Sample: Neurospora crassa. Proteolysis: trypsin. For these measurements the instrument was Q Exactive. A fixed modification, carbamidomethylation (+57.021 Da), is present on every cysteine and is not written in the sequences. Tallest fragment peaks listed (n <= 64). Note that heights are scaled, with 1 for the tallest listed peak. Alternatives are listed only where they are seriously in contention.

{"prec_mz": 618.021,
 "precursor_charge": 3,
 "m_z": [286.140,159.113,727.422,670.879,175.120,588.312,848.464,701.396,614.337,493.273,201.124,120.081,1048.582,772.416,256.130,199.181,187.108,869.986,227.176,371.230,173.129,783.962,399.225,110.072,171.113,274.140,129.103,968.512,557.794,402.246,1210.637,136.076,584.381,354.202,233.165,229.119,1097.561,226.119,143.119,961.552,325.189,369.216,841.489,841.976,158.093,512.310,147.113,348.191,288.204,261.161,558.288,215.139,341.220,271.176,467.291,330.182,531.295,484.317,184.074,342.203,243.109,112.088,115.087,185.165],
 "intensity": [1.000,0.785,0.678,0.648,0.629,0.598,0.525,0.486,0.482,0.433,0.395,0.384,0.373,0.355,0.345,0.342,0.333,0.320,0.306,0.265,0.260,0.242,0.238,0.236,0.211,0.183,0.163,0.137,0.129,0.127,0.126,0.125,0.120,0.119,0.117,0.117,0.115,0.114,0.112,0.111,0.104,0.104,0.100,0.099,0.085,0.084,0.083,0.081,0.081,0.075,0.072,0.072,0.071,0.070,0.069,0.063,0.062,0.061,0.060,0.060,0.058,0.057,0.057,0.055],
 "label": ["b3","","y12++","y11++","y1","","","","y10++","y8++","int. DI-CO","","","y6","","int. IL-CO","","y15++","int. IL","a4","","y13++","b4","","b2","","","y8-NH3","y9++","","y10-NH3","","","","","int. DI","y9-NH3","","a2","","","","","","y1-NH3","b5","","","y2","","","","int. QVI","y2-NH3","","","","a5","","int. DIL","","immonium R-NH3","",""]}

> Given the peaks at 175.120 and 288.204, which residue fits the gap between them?
Gap of 113.084 observed, consistent with residue mass 113.084 for leucine or isoleucine (L/I).

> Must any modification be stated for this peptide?
Yes, list deamidation on Q8.

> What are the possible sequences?
LGDILILQ(+0.98)GRPCQVIR (prob. 99%)

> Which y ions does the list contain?
y1, y2, y6, y8, y9, y10, y11, y12, y13 and y15.

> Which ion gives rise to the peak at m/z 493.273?
Ion: y8++. m/z: 493.273. Corresponds to the last 8 residues (GRPCQVIR), charge 2+.